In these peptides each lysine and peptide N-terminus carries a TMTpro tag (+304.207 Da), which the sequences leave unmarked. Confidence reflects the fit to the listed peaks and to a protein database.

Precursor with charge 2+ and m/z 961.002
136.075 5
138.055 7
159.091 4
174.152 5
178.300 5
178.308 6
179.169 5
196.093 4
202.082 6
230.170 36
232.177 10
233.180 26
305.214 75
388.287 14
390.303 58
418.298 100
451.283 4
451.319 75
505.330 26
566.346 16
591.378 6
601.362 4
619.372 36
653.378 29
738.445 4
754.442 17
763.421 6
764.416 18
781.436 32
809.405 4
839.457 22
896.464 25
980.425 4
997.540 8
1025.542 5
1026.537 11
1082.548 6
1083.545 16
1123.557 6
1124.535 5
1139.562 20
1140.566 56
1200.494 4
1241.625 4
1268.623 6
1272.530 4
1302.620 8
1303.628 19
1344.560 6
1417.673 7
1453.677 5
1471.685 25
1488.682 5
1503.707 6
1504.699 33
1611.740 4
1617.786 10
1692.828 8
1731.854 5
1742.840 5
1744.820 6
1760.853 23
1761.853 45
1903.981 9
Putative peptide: ISNYGWDQSDK
Estimated confidence: confident, 99%
Modified residues: only the fixed ones
Molecular formula: C73[13C]14H131N17[15N]4O27
Theoretical neutral mass: 1919.9874 Da
Share of listed intensity explained: 60%
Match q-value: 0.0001
Neutral mass: 1919.989 Da
Residues whose order the peaks leave open: none
Fragment ions: 136.075 = imm Y, 159.091 = imm W, 202.082 = int(SN), 305.214 = intact tag, 390.303 = a1, 418.298 = b1, 451.319 = y1, 505.330 = b2, 566.346 = y2, 591.378 = a3, 601.362 = b3-H2O, 619.372 = b3, 653.378 = y3, 763.421 = y4-H2O, 781.436 = y4, 839.457 = b5, 896.464 = y5, 997.540 = a6, 1025.542 = b6, 1082.548 = y6, 1139.562 = y7, 1140.566 = b7, 1268.623 = b8, 1302.620 = y8, 1503.707 = y10

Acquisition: The sample was obtained from Mus musculus. The sample: strain: C57BL/6J; genotype: wild type; mixed in run: ages 6, 15, 24 and 30 months. The peptides come from proteins digested with trypsin. Acquisition was done on Orbitrap Fusion Lumos.